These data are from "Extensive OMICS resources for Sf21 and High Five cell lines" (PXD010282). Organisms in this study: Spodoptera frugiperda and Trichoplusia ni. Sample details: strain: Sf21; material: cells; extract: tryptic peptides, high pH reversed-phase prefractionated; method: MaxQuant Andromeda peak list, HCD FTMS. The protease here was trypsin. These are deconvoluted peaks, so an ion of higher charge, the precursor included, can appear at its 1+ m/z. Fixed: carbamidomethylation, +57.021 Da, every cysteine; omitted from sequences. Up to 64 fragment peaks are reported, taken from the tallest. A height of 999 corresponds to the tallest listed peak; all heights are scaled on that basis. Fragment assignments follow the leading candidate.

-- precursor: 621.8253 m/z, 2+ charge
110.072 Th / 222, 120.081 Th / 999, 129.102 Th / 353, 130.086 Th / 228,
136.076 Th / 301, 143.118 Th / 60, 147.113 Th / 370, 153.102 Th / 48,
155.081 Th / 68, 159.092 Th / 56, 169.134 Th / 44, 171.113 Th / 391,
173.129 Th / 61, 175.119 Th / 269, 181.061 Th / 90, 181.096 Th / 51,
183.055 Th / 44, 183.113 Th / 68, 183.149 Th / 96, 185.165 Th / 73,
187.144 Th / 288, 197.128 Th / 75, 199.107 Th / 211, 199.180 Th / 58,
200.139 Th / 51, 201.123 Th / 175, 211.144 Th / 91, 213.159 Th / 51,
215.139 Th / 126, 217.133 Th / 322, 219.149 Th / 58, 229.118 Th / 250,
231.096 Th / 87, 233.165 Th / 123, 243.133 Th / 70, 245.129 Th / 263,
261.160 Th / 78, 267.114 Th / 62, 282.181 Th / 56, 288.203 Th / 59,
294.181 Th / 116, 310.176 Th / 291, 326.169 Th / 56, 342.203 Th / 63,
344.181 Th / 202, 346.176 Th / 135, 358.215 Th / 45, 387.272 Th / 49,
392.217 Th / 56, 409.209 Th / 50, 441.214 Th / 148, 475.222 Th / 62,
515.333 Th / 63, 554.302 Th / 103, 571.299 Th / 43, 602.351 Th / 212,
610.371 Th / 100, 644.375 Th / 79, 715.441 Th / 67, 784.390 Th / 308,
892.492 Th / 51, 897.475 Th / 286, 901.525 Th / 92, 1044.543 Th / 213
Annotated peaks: 147.113: y1 +K; 310.176: y2 +Y; 441.214: y3 +M; 554.302: y4 +L; 784.390: y6 +TE; 897.475: y7 +L; 1044.543: y8 +F; 571.299: y9 2+ +P; 199.107: b2 +TP; 346.176: b3 +F; 129.102: y1-H2O; 130.086: y1-NH3; 181.096: b2-H2O; 171.113: a2; 187.144: int. LT-CO; 197.128: int. LT-H2O; 215.139: int. LT; 217.133: int. PF-CO; 231.096: int. TE; 233.165: int. FL-CO; 243.133: int. EL; 245.129: int. PF; 261.160: int. FL; 326.169: int. LTE-H2O; 344.181: int. LTE; 358.215: int. PFL; 475.222: int. TELM; 120.081: imm F; 136.076: imm Y
Proposed peptide: TPFLTELMYK
Certainty: very strong
Modified residues: none | Chemical formula: C59H91N11O16S | Precursor error: -0.4 ppm | Matched intensity: 67% | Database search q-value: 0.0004 | Neutral mass: 1241.636 Da | Order not fixed by the main ion series: T5-E6